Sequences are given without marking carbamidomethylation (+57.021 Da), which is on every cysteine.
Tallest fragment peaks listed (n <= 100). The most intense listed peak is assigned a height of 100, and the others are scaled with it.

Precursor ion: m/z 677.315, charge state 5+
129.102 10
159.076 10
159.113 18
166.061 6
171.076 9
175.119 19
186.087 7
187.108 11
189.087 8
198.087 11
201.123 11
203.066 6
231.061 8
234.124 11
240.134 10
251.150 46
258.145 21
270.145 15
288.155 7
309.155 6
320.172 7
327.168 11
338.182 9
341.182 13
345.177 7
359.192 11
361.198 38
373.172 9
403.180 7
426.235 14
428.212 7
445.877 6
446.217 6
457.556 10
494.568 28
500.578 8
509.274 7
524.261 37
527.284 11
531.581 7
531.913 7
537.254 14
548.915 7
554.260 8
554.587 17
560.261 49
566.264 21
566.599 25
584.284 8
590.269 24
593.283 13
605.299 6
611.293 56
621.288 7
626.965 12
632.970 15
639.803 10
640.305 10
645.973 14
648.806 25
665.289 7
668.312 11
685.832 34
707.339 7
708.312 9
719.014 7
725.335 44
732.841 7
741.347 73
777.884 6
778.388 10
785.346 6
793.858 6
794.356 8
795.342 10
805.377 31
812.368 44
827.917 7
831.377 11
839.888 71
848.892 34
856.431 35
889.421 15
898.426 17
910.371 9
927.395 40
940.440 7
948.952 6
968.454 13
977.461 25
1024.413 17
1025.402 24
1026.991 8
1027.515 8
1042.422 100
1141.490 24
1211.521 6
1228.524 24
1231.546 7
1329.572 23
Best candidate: LHSHDVRYGSGSGQQSVTGVTSVDDSNSYWR isolated at M+1
Confidence: 90%
Runners-up: -
Modifications: none; Formula: C142H213N45O52; Theoretical neutral mass: 3380.5406 Da; Bond coverage: 21 of 30; Taxon: Homo sapiens; Measured neutral mass: 3381.539 Da (M+1 peak)
Labelled peaks: 159.076 [int TG], 159.113 [int SV-CO], 171.076 [int TS-H2O], 175.119 [y1+], 186.087 [int GQ], 187.108 [int SV], 189.087 [int TS], 201.123 [int VT], 203.066 [int DS], 231.061 [int DD], 240.134 [int VTG-H2O], 251.150 [b2+], 258.145 [int VTG], 270.145 [int SVT-H2O], 288.155 [int SVT], 320.172 [b3-H2O+], 338.182 [b3+], 345.177 [int SVTG], 359.192 [int TGVT], 361.198 [y2+], 403.180 [int TSVD], 494.568 [b14+++], 524.261 [y3+], 537.254 [b15+++], 566.264 [b16+++], 566.599 [b16+++ isotope], 590.269 [b5+], 593.283 [y4-H2O+], 611.293 [y4+], 632.970 [b18+++], 639.803 [b12-H2O++], 640.305 [b12-H2O++ isotope], 648.806 [b12++], 665.289 [y11++], 668.312 [b13-H2O++], 708.312 [y5-NH3+], 725.335 [y5+], 732.841 [b14-NH3++], 741.347 [b14++], 785.346 [y14-NH3++], 793.858 [y14++], 794.356 [y6-H2O+], 795.342 [y6-NH3+], 805.377 [b15++], 812.368 [y6+], 839.888 [b16-H2O++], 848.892 [b16++], 889.421 [b17-H2O++], 898.426 [b17++], 910.371 [y7-NH3+], 927.395 [y7+], 940.440 [b18-NH3++], 948.952 [b18++], 968.454 [b19-H2O++], 977.461 [b19++], 1024.413 [y8-H2O+], 1025.402 [y8-NH3+], 1026.991 [b20++], 1042.422 [y8+], 1141.490 [y9+], 1228.524 [y10+], 1329.572 [y11+]

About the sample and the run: Taxonomy: Homo sapiens. Digestion was done with trypsin. Precursor fragmentation: HCD.